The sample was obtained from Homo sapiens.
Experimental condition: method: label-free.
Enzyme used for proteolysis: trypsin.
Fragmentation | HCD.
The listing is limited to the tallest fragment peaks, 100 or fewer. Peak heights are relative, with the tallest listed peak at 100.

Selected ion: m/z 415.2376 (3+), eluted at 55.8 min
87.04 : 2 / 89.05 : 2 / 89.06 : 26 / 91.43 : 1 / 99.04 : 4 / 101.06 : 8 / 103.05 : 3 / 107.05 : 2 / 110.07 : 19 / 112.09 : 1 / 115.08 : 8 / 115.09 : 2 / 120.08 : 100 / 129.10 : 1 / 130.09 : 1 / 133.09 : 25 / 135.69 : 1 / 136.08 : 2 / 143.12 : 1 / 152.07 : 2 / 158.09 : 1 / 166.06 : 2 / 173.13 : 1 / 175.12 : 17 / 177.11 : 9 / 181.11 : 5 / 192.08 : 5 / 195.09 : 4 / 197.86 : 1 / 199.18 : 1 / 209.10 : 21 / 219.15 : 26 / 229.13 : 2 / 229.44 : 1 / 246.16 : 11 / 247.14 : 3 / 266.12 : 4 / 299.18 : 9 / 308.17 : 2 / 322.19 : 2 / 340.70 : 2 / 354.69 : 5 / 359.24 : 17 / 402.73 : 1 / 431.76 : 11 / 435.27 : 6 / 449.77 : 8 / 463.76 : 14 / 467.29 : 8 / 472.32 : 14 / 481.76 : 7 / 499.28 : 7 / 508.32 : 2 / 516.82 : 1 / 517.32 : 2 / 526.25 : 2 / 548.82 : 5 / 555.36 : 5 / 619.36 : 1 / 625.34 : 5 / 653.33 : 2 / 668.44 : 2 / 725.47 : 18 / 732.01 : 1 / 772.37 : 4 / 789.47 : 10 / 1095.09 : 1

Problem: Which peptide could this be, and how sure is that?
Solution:
1) FVAHGLM[Oxidation]ILAR [0.99]

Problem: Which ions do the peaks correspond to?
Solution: 175.12 (y1); 246.16 (y2); 359.24 (y3); 472.32 (y4); 619.36 (y5); 789.47 (y7); 463.76 (y8^2); 499.28 (y9^2); 548.82 (y10^2); 247.14 (b2); 625.34 (b6); 772.37 (b7); 158.09 (y1-17); 229.13 (y2-17); 555.36 (y5-64); 668.44 (y6-64); 725.47 (y7-64); 431.76 (y8-64^2); 467.29 (y9-64^2); 516.82 (y10-64^2); 219.15 (a2); 181.11 (internal-AH-28); 195.09 (internal-HG); 209.10 (internal-AH); 266.12 (internal-AHG); 308.17 (internal-VAH); 110.07 (imm. H); 112.09 (imm. R-17); 120.08 (imm. F)

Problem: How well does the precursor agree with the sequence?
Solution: A theoretical m/z of 415.2375 puts the error at +0.2 ppm.

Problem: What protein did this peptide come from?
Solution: DNA topoisomerase 3-alpha (TOP3A, Q13472), residues 465 to 475.

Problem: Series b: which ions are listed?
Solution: b2, b6 and b7.